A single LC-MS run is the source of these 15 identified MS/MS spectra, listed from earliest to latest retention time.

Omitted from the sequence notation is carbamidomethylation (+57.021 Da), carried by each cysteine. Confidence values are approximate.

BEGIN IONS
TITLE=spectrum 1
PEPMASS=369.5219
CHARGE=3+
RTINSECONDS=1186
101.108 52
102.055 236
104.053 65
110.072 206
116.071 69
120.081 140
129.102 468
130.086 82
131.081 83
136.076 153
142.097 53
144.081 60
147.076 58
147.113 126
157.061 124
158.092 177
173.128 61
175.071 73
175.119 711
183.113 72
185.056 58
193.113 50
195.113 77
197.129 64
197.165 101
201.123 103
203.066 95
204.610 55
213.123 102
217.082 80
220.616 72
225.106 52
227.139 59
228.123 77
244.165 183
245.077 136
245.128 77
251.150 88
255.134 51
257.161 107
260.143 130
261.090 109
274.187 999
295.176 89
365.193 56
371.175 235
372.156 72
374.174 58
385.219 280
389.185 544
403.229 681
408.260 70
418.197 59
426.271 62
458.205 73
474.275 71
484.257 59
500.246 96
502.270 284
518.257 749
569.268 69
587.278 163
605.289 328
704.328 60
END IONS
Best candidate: KMELSDEVR
Reliability: secure
Chemical formula: C45H79N13O17S
Calculated monoisotopic mass: 1105.5438 Da
Ion assignments: 101.11 = a1+, 102.06 = immonium E, 104.05 = immonium M, 158.09 = y1-NH3+, 173.13 = internal LS-CO, 175.07 = internal SD-CO, 175.12 = y1+, 183.11 = internal LS-H2O, 185.06 = internal SD-H2O, 193.11 = y3-H2O++, 201.12 = internal LS, 203.07 = internal SD, 217.08 = internal DE-CO, 245.08 = internal DE, 257.16 = y2-NH3+, 260.14 = b2+, 261.09 = internal ME, 274.19 = y2+, 371.18 = b3-H2O+, 372.16 = b3-NH3+, 374.17 = internal MEL, 385.22 = y3-H2O+, 389.19 = b3+, 403.23 = y3+, 458.21 = b8-NH3++, 474.28 = a4+, 484.26 = b4-H2O+, 500.25 = y4-H2O+, 502.27 = b4+, 518.26 = y4+, 587.28 = y5-H2O+, 605.29 = y5+, 704.33 = b6+

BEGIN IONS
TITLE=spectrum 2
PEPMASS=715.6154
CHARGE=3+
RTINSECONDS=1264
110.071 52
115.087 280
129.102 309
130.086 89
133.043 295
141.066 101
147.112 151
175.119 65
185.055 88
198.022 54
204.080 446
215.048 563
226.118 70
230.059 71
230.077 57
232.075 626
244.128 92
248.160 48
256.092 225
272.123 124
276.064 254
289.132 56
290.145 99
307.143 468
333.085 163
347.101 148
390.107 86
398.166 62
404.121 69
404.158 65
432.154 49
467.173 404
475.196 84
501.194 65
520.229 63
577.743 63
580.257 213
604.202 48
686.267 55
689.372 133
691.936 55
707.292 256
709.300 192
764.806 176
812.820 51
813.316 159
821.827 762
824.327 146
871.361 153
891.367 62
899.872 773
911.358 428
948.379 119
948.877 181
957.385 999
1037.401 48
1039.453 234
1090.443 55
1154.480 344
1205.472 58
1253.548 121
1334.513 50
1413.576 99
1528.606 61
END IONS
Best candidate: ACDGVNDCVDKSDELCCK
Reliability: secure
Chemical formula: C81H133N25O35S4
Calculated monoisotopic mass: 2143.8279 Da
Ion assignments: 129.10 = y1-H2O+, 130.09 = y1-NH3+, 133.04 = immonium C(cam), 147.11 = y1+, 204.08 = a2+, 230.08 = internal ND, 232.08 = b2+, 244.13 = internal DK, 272.12 = internal DGV, 276.06 = internal CD, 289.13 = y2-H2O+, 307.14 = y2+, 333.09 = internal CDG, 347.10 = b3+, 390.11 = internal NDC, 404.12 = b4+, 404.16 = y6-NH3++, 432.15 = internal CDGV, 467.17 = y3+, 520.23 = y8++, 577.74 = y9++, 580.26 = y4+, 691.94 = y17+++, 707.29 = y11++, 709.30 = y5+, 764.81 = y12++, 812.82 = y13-H2O++, 813.32 = y13-NH3++, 821.83 = y13++, 824.33 = y6+, 871.36 = y14++, 891.37 = y15-NH3++, 899.87 = y15++, 911.36 = y7+, 948.38 = y16-H2O++, 948.88 = y16-NH3++, 957.39 = y16++, 1037.40 = y17++, 1039.45 = y8+, 1154.48 = y9+, 1253.55 = y10+, 1413.58 = y11+, 1528.61 = y12+

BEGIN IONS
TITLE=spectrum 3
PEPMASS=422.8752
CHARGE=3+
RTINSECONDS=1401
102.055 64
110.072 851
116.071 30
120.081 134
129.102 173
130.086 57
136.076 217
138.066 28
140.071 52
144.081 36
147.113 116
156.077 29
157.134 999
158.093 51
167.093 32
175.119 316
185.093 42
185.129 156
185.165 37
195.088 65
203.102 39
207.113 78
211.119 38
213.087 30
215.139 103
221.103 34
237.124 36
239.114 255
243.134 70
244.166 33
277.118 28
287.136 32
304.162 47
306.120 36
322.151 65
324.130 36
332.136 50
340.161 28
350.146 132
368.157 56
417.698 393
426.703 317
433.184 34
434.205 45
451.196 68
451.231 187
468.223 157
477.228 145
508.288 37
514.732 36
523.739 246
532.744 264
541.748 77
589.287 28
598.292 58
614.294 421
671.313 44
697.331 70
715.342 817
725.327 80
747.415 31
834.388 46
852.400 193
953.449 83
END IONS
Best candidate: ALETHTYFER
Reliability: secure
Chemical formula: C57H83N15O18
Calculated monoisotopic mass: 1265.6041 Da
Ion assignments: 102.06 = immonium E, 110.07 = immonium H, 120.08 = immonium F, 136.08 = immonium Y, 157.13 = a2+, 158.09 = y1-NH3+, 175.12 = y1+, 185.13 = b2+, 211.12 = internal TH-CO, 215.14 = internal LE-CO, 221.10 = internal TH-H2O, 239.11 = internal TH, 243.13 = internal LE, 277.12 = internal FE, 287.14 = y2-NH3+, 304.16 = y2+, 322.15 = internal THT-H2O, 340.16 = internal THT, 350.15 = internal ETH-H2O, 368.16 = internal ETH, 417.70 = y6-H2O++, 426.70 = y6++, 434.21 = y3-NH3+, 451.23 = y3+, 468.22 = y7-H2O++, 477.23 = y7++, 532.74 = y8-H2O++, 541.75 = y8++, 589.29 = y9-H2O++, 598.29 = y9++, 614.29 = y4+, 697.33 = y5-H2O+, 715.34 = y5+, 834.39 = y6-H2O+, 852.40 = y6+, 953.45 = y7+

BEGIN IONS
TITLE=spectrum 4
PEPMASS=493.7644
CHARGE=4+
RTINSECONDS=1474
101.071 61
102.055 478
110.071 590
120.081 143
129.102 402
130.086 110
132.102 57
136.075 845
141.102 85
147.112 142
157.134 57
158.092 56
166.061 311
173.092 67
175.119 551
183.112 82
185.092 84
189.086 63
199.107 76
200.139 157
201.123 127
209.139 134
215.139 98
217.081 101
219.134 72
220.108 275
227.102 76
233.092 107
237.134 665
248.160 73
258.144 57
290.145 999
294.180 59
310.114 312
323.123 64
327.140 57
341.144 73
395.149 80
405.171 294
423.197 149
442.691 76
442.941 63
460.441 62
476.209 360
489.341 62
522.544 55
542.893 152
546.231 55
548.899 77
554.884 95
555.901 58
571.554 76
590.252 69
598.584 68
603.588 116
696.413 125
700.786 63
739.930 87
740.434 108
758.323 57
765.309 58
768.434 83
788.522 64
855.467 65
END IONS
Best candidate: YNSESPSKQYSLVKITK
Reliability: probable
Chemical formula: C88H142N22O29
Calculated monoisotopic mass: 1971.0313 Da
Ion assignments: 101.07 = immonium Q, 102.06 = immonium E, 129.10 = y1-H2O+, 130.09 = y1-NH3+, 136.08 = immonium Y, 147.11 = y1+, 248.16 = y2+, 489.34 = y4+, 696.41 = y12++, 739.93 = y13++, 740.43 = y13++ isotope, 765.31 = b7+, 788.52 = y7+

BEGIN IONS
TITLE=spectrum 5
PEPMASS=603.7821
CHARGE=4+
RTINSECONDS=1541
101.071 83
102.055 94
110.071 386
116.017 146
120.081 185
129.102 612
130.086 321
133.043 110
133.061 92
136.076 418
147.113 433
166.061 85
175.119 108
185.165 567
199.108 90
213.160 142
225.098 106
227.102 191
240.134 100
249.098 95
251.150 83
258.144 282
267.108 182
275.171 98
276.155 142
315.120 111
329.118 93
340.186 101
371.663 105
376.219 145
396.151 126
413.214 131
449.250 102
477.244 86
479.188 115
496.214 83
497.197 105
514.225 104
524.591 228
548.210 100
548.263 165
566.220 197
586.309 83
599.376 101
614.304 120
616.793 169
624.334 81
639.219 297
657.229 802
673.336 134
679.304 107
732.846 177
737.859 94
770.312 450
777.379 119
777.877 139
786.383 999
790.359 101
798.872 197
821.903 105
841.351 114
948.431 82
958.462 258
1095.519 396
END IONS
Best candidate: EHETCLAPELHHGNYFTTQK
Reliability: secure
Chemical formula: C105H154N30O34S
Calculated monoisotopic mass: 2411.0964 Da
Ion assignments: 101.07 = immonium Q, 102.06 = a1+, 110.07 = immonium H, 120.08 = immonium F, 129.10 = y1-H2O+, 130.09 = y1-NH3+, 133.04 = immonium C(cam), 136.08 = immonium Y, 147.11 = y1+, 199.11 = internal PE-CO, 227.10 = internal PE, 249.10 = b2-H2O+, 251.15 = internal LH, 258.14 = y2-NH3+, 267.11 = b2+, 275.17 = y2+, 329.12 = b5++, 340.19 = internal PEL, 376.22 = y3+, 396.15 = b3+, 477.24 = internal PELH, 479.19 = b4-H2O+, 497.20 = b4+, 524.59 = y13+++, 548.26 = y9++, 614.30 = internal PELHH, 616.79 = y10++, 624.33 = y5+, 639.22 = b5-H2O+, 657.23 = b5+, 673.34 = y11++, 737.86 = y12++, 770.31 = b6+, 777.38 = y13-H2O++, 777.88 = y13-NH3++, 786.38 = y13++, 821.90 = y14++, 841.35 = b7+, 958.46 = y8+, 1095.52 = y9+

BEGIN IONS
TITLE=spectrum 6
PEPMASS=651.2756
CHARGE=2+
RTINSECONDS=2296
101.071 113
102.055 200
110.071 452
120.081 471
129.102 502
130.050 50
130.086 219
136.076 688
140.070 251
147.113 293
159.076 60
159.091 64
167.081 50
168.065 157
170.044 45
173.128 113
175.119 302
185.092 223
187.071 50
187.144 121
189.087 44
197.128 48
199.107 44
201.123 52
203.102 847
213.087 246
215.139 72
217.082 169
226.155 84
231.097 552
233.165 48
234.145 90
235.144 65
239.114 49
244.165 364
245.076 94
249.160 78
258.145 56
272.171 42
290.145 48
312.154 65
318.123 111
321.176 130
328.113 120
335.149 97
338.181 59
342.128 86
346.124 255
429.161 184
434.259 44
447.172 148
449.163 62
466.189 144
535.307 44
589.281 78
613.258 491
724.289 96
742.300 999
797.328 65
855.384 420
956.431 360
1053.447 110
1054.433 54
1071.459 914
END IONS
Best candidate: TEDTIEFMCR
Reliability: secure
Chemical formula: C53H84N14O20S2
Calculated monoisotopic mass: 1300.5428 Da
Ion assignments: 102.06 = immonium E, 120.08 = immonium F, 175.12 = y1+, 187.14 = internal TI-CO, 189.09 = internal DT-CO, 197.13 = internal TI-H2O, 203.10 = a2+, 213.09 = b2-H2O+, 215.14 = internal TI, 217.08 = internal DT, 231.10 = b2+, 245.08 = internal ED, 318.12 = y2-NH3+, 328.11 = b3-H2O+, 335.15 = y2+, 346.12 = b3+, 429.16 = b4-H2O+, 447.17 = b4+, 449.16 = y3-NH3+, 466.19 = y3+, 613.26 = y4+, 724.29 = y5-H2O+, 742.30 = y5+, 855.38 = y6+, 956.43 = y7+, 1053.45 = y8-H2O+, 1054.43 = y8-NH3+, 1071.46 = y8+

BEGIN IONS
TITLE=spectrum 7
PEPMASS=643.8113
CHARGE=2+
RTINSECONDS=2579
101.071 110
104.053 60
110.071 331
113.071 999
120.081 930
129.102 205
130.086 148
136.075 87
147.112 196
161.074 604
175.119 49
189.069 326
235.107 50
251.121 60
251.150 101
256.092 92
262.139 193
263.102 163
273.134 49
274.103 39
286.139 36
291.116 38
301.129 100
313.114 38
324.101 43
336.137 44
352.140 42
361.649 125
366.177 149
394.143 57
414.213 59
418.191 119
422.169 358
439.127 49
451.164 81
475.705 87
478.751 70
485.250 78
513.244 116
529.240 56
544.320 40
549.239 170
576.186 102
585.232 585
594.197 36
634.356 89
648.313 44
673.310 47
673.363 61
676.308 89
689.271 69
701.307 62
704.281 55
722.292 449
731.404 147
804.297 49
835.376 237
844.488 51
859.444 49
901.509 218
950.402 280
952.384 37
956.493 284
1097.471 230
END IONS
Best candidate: DSQPWEQALGR
Reliability: probable
Chemical formula: C55H83N17O19
Calculated monoisotopic mass: 1285.6051 Da
Ion assignments: 101.07 = immonium Q, 175.12 = y1+, 313.11 = b3-H2O+, 478.75 = y8++, 544.32 = y5+, 673.36 = y6+, 859.44 = y7+, 956.49 = y8+
Probably mixed in: DTGLGLSPTASLR, charge 2, m/z 644.35; its peaks: 274.10 = b3+, 731.40 = y7+, 844.49 = y8+, 901.51 = y9+

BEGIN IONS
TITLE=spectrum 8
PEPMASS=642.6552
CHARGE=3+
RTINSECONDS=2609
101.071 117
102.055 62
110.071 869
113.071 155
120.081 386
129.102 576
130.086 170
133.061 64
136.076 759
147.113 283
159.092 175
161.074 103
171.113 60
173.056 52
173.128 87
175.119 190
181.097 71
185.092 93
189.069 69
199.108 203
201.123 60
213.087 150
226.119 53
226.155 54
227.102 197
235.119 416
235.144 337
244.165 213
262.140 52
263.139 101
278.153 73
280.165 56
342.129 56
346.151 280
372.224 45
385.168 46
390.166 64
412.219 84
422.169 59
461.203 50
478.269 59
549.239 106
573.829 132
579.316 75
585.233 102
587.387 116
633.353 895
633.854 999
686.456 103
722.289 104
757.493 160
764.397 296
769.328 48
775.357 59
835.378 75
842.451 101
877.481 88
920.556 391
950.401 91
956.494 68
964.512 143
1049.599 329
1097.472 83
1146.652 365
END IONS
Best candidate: VYPTVNCQSLGQTSLMK
Reliability: secure
Chemical formula: C82H136N22O27S2
Calculated monoisotopic mass: 1924.9387 Da
Ion assignments: 101.07 = immonium Q, 129.10 = y1-H2O+, 130.09 = y1-NH3+, 136.08 = immonium Y, 147.11 = y1+, 235.14 = a2+, 263.14 = b2+, 278.15 = y2+, 412.22 = internal PTVN, 478.27 = y4+, 579.32 = y5+, 764.40 = y7+, 877.48 = y8+, 964.51 = y9+
Probably mixed in: HPEYAVSVLLR, charge 2, m/z 642.36; its peaks: 175.12 = y1+, 235.12 = b2+, 587.39 = y5+, 686.46 = y6+, 757.49 = y7+, 920.56 = y8+, 1049.60 = y9+, 1146.65 = y10+

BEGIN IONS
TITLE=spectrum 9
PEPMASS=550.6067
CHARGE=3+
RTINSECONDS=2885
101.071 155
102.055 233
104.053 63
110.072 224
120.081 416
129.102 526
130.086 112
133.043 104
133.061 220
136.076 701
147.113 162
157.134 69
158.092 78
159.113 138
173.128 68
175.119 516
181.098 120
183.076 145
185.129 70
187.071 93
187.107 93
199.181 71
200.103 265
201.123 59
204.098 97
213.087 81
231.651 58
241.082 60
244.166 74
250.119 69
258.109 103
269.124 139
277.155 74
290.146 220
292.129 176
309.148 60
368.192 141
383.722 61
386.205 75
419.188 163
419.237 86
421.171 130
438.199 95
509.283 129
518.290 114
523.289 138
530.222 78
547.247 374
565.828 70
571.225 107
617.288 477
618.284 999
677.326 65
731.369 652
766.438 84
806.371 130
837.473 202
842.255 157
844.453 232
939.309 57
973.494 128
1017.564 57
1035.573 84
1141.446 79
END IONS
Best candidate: AQSVYQELLAQEDR
Reliability: secure
Chemical formula: C70H112N20O26
Calculated monoisotopic mass: 1648.8057 Da
Ion assignments: 101.07 = immonium Q, 102.06 = immonium E, 136.08 = immonium Y, 157.13 = internal LA-CO, 158.09 = y1-NH3+, 159.11 = internal SV-CO, 175.12 = y1+, 183.08 = b2-NH3+, 185.13 = internal LA, 187.11 = internal SV, 200.10 = b2+, 258.11 = internal QE, 269.12 = b3-H2O+, 290.15 = y2+, 292.13 = internal YQ, 368.19 = b4-H2O+, 386.21 = b4+, 419.19 = y3+, 421.17 = internal YQE, 530.22 = y4-NH3+, 547.25 = y4+, 618.28 = y5+, 677.33 = b6+, 731.37 = y6+, 806.37 = b7+, 844.45 = y7+, 973.49 = y8+

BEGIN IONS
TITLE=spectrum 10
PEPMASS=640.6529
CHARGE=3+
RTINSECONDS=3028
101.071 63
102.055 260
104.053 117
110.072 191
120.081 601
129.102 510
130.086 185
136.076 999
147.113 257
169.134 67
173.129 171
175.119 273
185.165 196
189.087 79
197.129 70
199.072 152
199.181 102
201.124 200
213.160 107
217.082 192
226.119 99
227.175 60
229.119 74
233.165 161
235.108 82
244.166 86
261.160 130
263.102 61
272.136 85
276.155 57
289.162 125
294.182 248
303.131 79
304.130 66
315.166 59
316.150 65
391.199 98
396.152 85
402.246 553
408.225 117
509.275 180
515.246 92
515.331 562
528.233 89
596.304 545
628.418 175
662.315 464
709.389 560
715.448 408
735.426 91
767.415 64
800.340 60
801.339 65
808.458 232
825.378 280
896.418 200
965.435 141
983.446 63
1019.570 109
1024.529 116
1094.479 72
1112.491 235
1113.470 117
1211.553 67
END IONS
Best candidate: KDAEAFYASEVLSTNFK
Reliability: secure
Chemical formula: C87H130N20O29
Calculated monoisotopic mass: 1918.9313 Da
Ion assignments: 102.06 = immonium E, 120.08 = immonium F, 129.10 = y1-H2O+, 130.09 = y1-NH3+, 136.08 = immonium Y, 147.11 = y1+, 173.13 = internal LS-CO, 185.17 = internal VL-CO, 189.09 = internal ST, 199.07 = internal SE-H2O, 201.12 = internal LS, 213.16 = internal VL, 217.08 = internal SE, 226.12 = b2-H2O+, 229.12 = internal EV, 235.11 = internal YA, 294.18 = y2+, 303.13 = internal STN, 315.17 = b3+, 316.15 = internal SEV, 391.20 = y3-NH3+, 408.23 = y3+, 509.28 = y4+, 515.25 = b5+, 596.30 = y5+, 662.32 = b6+, 709.39 = y6+, 808.46 = y7+, 825.38 = b7+, 896.42 = b8+, 965.44 = b9-H2O+, 983.45 = b9+, 1024.53 = y9+, 1094.48 = b10-H2O+, 1112.49 = b10+, 1211.55 = b11+

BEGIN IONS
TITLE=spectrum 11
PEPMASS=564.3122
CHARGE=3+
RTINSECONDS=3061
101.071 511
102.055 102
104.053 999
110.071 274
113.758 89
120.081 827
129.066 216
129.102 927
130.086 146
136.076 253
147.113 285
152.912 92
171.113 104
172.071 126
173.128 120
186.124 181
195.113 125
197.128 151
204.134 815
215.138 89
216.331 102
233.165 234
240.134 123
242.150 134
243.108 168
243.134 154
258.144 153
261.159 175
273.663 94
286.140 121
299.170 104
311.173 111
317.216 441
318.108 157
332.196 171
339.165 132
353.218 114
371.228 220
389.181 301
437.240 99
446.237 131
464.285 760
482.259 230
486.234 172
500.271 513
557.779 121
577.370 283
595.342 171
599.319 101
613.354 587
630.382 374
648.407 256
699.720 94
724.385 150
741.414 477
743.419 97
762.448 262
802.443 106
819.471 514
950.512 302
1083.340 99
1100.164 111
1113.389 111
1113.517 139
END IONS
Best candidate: KELELQMGNALFIGK
Reliability: secure
Chemical formula: C76H127N19O22S
Calculated monoisotopic mass: 1689.9124 Da
Ion assignments: 101.07 = immonium Q, 102.06 = immonium E, 104.05 = immonium M, 120.08 = immonium F, 129.10 = y1-H2O+, 130.09 = y1-NH3+, 147.11 = y1+, 171.11 = internal IG, 172.07 = internal GN, 186.12 = y2-H2O+, 204.13 = y2+, 215.14 = internal EL-CO, 233.17 = internal LF-CO, 240.13 = b2-H2O+, 242.15 = internal LQ, 243.11 = internal GNA, 243.13 = internal EL, 258.14 = b2+, 261.16 = internal LF, 299.17 = internal NAL, 317.22 = y3+, 332.20 = internal ALF, 353.22 = b3-H2O+, 371.23 = b3+, 446.24 = internal NALF, 464.29 = y4+, 482.26 = b4-H2O+, 500.27 = b4+, 557.78 = b10++, 577.37 = y5+, 595.34 = b5-H2O+, 613.35 = b5+, 648.41 = y6+, 724.39 = b6-NH3+, 741.41 = b6+, 762.45 = y7+, 802.44 = y8-NH3+, 819.47 = y8+, 950.51 = y9+

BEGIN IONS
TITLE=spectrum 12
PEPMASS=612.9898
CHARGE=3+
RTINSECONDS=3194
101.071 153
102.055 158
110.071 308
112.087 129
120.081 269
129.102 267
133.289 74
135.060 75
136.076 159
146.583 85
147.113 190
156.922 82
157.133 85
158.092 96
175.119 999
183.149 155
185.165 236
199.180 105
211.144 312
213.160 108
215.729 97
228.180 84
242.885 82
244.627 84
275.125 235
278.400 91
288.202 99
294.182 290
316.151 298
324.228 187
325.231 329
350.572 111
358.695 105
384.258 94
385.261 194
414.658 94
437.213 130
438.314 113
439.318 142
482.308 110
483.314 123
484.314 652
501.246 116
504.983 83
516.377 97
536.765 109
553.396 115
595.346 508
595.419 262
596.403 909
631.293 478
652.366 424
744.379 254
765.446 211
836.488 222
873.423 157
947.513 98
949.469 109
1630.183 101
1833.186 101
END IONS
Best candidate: HHLQDLEQALSTAVFK
Reliability: secure
Chemical formula: C82H129N23O25
Calculated monoisotopic mass: 1835.9530 Da
Ion assignments: 101.07 = immonium Q, 102.06 = immonium E, 110.07 = immonium H, 120.08 = immonium F, 129.10 = y1-H2O+, 147.11 = y1+, 275.13 = b2+, 294.18 = y2+, 316.15 = b5++, 437.21 = b7++, 501.25 = b8++, 536.77 = b9++, 631.29 = b5+, 652.37 = y6+, 744.38 = b6+, 765.45 = y7+, 836.49 = y8+, 873.42 = b7+, 947.51 = y9-NH3+

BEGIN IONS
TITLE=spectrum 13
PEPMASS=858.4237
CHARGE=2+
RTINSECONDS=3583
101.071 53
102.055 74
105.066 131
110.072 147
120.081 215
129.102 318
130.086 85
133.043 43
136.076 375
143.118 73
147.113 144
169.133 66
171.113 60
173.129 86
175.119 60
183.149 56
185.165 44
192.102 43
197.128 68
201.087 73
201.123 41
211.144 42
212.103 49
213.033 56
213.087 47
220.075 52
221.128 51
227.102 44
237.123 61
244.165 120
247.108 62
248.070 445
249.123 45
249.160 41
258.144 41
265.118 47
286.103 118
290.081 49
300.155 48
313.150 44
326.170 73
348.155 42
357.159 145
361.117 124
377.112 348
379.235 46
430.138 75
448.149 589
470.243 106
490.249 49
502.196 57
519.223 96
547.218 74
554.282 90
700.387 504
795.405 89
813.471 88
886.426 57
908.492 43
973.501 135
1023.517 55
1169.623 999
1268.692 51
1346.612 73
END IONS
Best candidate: SCEAVPVCLPLDLDK
Reliability: secure
Chemical formula: C73H122N18O25S2
Calculated monoisotopic mass: 1714.8270 Da
Ion assignments: 102.06 = immonium E, 129.10 = y1-H2O+, 130.09 = y1-NH3+, 133.04 = immonium C(cam), 143.12 = internal AV-CO, 147.11 = y1+, 169.13 = internal VP-CO, 171.11 = internal AV, 183.15 = internal LP-CO, 197.13 = internal VP, 201.09 = internal EA, 211.14 = internal LP, 220.08 = a2+, 248.07 = b2+, 290.08 = internal CE, 300.16 = internal EAV, 326.17 = internal PLD, 357.16 = internal PVC, 361.12 = internal CEA, 377.11 = b3+, 430.14 = b4-H2O+, 448.15 = b4+, 470.24 = internal PVCL, 490.25 = y4+, 519.22 = a5+, 547.22 = b5+, 554.28 = internal PLDLD, 700.39 = y6+, 813.47 = y7+, 973.50 = y8+, 1169.62 = y10+, 1268.69 = y11+

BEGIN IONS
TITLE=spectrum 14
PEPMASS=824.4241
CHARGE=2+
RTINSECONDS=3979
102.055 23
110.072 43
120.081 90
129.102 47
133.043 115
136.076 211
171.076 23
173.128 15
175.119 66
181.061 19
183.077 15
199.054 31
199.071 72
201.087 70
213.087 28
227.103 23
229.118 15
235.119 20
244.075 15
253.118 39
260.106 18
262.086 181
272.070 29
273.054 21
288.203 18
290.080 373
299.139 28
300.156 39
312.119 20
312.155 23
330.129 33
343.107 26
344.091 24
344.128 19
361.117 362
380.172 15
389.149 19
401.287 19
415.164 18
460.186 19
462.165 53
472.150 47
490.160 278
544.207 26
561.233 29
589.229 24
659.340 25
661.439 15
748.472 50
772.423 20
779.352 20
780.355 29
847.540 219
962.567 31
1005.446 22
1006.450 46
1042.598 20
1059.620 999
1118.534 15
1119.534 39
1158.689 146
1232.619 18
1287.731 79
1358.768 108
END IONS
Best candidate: CEAEVPDVSFLLLR
Reliability: secure
Chemical formula: C73H118N18O23S
Calculated monoisotopic mass: 1646.8338 Da
Ion assignments: 102.06 = immonium E, 120.08 = immonium F, 133.04 = a1+, 175.12 = y1+, 183.08 = internal EA-H2O, 201.09 = internal EA, 213.09 = internal PD, 229.12 = internal EV, 262.09 = a2+, 272.07 = b2-H2O+, 288.20 = y2+, 290.08 = b2+, 300.16 = internal AEV, 312.12 = internal EAE-H2O, 312.16 = internal VPD, 330.13 = internal EAE, 343.11 = b3-H2O+, 361.12 = b3+, 401.29 = y3+, 462.17 = a4+, 472.15 = b4-H2O+, 490.16 = b4+, 561.23 = a5+, 589.23 = b5+, 659.34 = internal PDVSFL, 661.44 = y5+, 748.47 = y6+, 847.54 = y7+, 962.57 = y8+, 1042.60 = y9-NH3+, 1059.62 = y9+, 1158.69 = y10+, 1287.73 = y11+, 1358.77 = y12+

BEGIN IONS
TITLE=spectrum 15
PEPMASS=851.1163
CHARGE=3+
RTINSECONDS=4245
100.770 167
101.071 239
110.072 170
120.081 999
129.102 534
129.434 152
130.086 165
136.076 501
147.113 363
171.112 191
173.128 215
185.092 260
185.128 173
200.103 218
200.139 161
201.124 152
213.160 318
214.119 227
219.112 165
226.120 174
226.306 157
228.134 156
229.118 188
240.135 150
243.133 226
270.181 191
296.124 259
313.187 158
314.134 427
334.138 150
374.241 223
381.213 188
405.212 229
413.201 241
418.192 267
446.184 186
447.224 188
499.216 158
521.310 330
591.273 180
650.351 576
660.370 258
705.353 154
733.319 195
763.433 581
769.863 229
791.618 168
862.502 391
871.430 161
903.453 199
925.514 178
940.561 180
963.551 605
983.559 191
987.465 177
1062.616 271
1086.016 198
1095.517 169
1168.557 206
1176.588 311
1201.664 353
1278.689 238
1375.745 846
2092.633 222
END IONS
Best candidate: SSDGVASFVVNLPSEVTVLEFNIK
Reliability: probable
Chemical formula: C115H183N27O38
Calculated monoisotopic mass: 2550.3217 Da
Ion assignments: 120.08 = immonium F, 129.10 = y1-H2O+, 130.09 = y1-NH3+, 147.11 = y1+, 228.13 = internal GVA, 296.12 = internal PSE-H2O, 313.19 = internal VVN, 314.13 = internal PSE, 374.24 = y3+, 405.21 = internal VASF, 413.20 = internal PSEV, 418.19 = a5+, 446.18 = b5+, 499.22 = b6-H2O+, 521.31 = y4+, 650.35 = y5+, 733.32 = b8-H2O+, 763.43 = y6+, 862.50 = y7+, 963.55 = y8+, 1062.62 = y9+, 1176.59 = b12+, 1278.69 = y11+, 1375.75 = y12+

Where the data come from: enzyme=trypsin. Recorded on Q Exactive HF-X.